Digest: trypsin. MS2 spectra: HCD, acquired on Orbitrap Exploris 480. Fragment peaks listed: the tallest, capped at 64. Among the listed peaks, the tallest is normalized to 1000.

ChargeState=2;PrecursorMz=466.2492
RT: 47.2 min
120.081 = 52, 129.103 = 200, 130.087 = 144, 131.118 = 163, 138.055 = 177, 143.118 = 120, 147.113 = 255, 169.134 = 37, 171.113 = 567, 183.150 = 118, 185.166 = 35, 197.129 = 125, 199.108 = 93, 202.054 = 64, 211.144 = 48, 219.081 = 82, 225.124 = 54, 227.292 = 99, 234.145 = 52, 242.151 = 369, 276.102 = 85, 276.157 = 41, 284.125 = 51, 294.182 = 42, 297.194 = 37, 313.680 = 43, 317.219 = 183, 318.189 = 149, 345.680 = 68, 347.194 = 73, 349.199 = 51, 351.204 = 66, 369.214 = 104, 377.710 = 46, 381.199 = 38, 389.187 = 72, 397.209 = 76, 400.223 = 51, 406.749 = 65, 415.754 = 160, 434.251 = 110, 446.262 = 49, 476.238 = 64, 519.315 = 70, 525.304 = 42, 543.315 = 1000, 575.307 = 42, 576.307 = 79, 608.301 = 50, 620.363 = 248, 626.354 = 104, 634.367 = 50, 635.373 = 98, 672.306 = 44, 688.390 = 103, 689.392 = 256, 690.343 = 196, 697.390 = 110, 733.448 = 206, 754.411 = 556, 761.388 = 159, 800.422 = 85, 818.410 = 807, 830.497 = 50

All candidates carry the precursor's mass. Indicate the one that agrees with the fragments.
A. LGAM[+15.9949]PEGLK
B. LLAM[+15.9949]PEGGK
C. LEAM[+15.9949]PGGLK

A (LGAM[+15.9949]PEGLK). Matching the b and y ions to the spectrum gives 12 for A, 2 for B and 4 for C.

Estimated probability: 99%
Matched peaks:
- y(1)-H2O, 129.103
- y(1)-NH3, 130.087
- a(2), 143.118
- y(1), 147.113
- b(2), 171.113
- internal AM[+15.9949], 219.081
- b(3), 242.151
- internal GAM[+15.9949], 276.102
- internal PEG, 284.125
- y(6)-CH4SO(2+), 313.680
- y(3), 317.219
- y(6)(2+), 345.680
- y(7)-CH4SO(2+), 349.199
- y(7)(2+), 381.199
- b(4), 389.187
- internal PEGL, 397.209
- precursor-CH4SO(2+), 434.251
- y(4), 446.262
- y(5)-H2O, 525.304
- y(5), 543.315
- b(7)-CH4SO, 608.301
- y(6)-CH4SO, 626.354
- b(7), 672.306
- y(7)-CH4SO, 697.390
- y(8)-CH4SO, 754.411
- y(7), 761.388
- y(8), 818.410